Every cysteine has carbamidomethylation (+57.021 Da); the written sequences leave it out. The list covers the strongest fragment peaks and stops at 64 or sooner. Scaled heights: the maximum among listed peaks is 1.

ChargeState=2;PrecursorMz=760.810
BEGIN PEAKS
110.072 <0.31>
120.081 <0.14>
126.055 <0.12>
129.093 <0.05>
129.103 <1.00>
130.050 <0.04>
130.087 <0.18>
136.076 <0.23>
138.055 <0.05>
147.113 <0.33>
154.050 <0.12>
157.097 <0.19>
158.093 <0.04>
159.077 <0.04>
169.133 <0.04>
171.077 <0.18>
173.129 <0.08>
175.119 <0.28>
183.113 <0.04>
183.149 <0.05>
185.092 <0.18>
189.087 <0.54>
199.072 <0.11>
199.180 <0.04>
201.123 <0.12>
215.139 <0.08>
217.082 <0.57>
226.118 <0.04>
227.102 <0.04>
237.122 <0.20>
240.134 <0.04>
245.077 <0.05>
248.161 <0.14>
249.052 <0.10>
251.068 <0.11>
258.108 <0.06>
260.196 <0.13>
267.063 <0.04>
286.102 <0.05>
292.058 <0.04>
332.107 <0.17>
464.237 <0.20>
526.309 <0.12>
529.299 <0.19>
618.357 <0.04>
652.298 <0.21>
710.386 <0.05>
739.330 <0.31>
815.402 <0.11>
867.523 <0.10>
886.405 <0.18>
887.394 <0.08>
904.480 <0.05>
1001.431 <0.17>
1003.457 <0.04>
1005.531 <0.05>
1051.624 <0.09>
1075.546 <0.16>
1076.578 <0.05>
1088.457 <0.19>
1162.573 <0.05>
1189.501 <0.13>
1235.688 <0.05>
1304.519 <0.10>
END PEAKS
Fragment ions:
ion	m/z
y1 +K	147.113
y2 +T	248.161
y4 +SE	464.237
y6 +GM	652.298
y7 +S	739.330
y8 +F	886.405
y9 +D	1001.431
y10 +S	1088.457
y11 +T	1189.501
b2 +SE	217.082
b3 +D	332.107
y1-H2O	129.103
y1-NH3	130.087
b2-H2O	199.072
a2	189.087
internal ED	245.077
immonium F	120.081
Proposed peptides:
#1 SEDTSDFSGMSETK (near certain)
PTMs: none
Matched intensity: 51%
Organism: Homo sapiens
Precursor neutral mass: 1519.605 Da

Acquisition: Organism(s): Homo sapiens. Sample details: material: colon mucosa biopsy (sigmoid); clinical group: ulcerative colitis (non-inflamed tissue); method: nanoLC C18, Q Exactive Plus, positive DDA, label-free. Fragmentation used: HCD.